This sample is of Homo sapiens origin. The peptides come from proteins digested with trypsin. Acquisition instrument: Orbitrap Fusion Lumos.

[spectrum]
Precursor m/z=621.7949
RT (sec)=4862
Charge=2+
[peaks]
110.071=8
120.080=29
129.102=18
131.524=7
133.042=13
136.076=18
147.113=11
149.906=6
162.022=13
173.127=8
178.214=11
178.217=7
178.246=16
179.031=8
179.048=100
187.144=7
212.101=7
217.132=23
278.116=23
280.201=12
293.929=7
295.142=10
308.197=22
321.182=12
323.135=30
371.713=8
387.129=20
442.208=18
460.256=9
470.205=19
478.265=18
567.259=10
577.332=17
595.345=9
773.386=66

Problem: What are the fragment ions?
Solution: 179.048 = y1 +C(+57.02), 278.116 = y2 +V, 773.386 = y7, 323.135 = b3 +(-17.03)-QNP, 470.205 = b4 +F, 567.259 = b5 +P, 295.142 = a3, 442.208 = a4, 212.101 = int. NP, 308.197 = int. PPL, 595.345 = int. PPLSTV, 120.080 = F immonium, 133.042 = C(cam) immonium

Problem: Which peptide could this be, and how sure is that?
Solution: (-17.03)-QNPFPPLSTVC(+57.02) - 0.99